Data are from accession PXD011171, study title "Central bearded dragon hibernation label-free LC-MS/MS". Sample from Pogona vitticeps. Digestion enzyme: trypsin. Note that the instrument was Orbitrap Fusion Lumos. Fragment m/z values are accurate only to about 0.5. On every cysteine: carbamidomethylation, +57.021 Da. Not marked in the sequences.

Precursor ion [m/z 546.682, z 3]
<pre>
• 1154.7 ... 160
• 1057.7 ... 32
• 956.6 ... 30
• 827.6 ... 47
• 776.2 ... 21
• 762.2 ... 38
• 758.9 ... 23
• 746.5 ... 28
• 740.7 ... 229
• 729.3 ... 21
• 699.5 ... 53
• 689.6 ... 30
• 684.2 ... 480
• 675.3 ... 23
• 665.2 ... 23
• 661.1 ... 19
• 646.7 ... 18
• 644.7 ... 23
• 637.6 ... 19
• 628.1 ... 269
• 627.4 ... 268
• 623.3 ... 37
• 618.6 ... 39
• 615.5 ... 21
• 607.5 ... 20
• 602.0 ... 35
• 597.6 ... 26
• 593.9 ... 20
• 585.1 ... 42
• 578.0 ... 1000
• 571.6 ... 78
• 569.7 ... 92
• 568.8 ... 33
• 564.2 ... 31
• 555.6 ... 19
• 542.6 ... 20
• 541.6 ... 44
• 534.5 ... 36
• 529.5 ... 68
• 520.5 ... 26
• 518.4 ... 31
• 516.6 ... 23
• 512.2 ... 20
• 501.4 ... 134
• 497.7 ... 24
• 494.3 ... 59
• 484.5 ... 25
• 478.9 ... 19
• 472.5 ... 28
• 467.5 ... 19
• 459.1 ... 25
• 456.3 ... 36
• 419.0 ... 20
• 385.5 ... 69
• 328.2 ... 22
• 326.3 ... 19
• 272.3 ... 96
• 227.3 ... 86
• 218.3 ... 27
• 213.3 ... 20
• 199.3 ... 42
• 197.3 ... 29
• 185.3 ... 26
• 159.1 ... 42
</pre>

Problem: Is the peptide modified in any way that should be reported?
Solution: No, none.

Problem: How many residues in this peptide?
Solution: Number of residues: 15.

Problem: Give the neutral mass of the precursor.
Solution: 1637.024 Da, where the mass equals 3 times (m/z − 1.00728).

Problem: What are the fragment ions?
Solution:
578.0  y10(2+)
684.2  y12(2+)
627.4  y11(2+)
740.7  y13(2+)
1154.7  y10
272.3  b3
571.6  y5
385.5  b4
529.5  y9(2+)
699.5  y6
827.6  y7
159.1  b2
534.5  b10(2+)
1057.7  y9
956.6  y8
472.5  y4
484.5  b5
776.2  y14(2+)

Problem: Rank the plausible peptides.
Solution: SAILVPTEKKVAIIR
Reliability: high, 99%

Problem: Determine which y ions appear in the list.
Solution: y4, y5, y6, y7, y8, y9, y10, y11, y12, y13 and y14.

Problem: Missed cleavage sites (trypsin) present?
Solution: n = 2; after K9 and K10.